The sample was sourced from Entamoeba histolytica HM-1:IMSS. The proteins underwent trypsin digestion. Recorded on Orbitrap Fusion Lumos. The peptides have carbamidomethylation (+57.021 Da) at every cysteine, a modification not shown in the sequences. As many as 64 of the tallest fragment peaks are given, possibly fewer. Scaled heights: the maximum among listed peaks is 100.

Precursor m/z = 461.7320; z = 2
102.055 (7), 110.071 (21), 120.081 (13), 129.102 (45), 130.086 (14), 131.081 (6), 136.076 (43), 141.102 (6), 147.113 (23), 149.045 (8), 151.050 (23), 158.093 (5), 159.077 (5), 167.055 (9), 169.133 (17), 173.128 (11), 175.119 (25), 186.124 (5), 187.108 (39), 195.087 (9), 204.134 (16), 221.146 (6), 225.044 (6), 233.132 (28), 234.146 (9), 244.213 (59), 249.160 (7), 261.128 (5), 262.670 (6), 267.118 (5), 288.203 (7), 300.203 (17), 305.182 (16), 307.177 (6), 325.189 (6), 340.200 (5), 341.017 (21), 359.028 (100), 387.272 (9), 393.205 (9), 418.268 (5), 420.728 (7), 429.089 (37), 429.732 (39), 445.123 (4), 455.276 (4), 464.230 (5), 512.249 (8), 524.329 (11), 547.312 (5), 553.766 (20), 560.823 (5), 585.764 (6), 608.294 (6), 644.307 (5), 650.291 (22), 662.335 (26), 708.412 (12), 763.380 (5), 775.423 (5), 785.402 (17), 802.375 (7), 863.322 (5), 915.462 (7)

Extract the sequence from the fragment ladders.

Precursor (2+) at m/z 461.7320: neutral mass 921.449 Da.

Take water plus a proton (19.018) as the start and read the y series from the C-terminus:
y1 147.113: +128.095 = K
y2 204.134: +57.021 = G
y3 305.182: +101.048 = T
y4 418.268: +113.086 = L/I
y5 547.312: +129.044 = E
y6 662.335: +115.023 = D
y7 775.423: +113.088 = L/I
MH+ exceeds the last y ion by 147.03, corresponding to M(+15.99)

The matched peptide is M(ox)IDEITGK, calculated mass 921.448 Da. Caveat: nothing in these steps tells L from I.

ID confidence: confident
Peak labels: y1 (147.11) | y2 (204.13) | y3 (305.18) | y4 (418.27) | y5 (547.31) | y6 (662.34) | y7 (775.42) | b2 (261.13) | y1-H2O (129.10) | y1-NH3 (130.09) | y2-H2O (186.12) | y2-NH3 (187.11) | a2 (233.13) | prec-CH4SO^2+ (429.73) | imm. E (102.06)